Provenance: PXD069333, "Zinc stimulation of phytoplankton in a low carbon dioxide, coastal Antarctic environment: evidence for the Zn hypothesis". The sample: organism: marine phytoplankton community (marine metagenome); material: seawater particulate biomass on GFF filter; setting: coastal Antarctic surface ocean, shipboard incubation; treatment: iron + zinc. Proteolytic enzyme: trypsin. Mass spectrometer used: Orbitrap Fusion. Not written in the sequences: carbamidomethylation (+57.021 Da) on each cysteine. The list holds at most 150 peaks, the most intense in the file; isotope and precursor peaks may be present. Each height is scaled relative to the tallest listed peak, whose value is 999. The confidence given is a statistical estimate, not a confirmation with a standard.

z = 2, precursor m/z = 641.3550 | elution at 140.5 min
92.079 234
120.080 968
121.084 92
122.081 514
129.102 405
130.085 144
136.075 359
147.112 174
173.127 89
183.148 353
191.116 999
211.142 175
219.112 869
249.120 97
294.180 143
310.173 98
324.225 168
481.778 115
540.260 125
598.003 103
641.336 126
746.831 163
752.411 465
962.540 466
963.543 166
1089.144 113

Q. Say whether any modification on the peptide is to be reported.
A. No.

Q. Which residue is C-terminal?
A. Lysine (K).

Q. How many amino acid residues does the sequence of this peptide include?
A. Peptide length = 11 residues.

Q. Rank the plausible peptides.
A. AFTPLLVETYK
Probability correct: 0.99
Alternative assignments: nothing close

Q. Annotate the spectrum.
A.
mz,ion
147.112,y1
310.173,y2
540.260,y4
752.411,y6
962.540,y8
481.778,y8++
219.112,b2
129.102,y1-H2O
130.085,y1-NH3
191.116,a2
183.148,int. PL-CO
211.142,int. PL
249.120,int. FT
324.225,int. PLL
120.080,Imm-F
136.075,Imm-Y
121.084,Imm-F isotope
963.543,y8 isotope

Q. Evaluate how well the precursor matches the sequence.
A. The calculated m/z is 641.3581, so the error is -4.8 ppm.

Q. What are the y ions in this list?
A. y1, y2, y4, y6 and y8.

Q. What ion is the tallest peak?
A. That's a2 at m/z 191.116, in other words the first 2 residues (AF), charge 1+, minus CO.

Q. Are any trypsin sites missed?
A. No, none.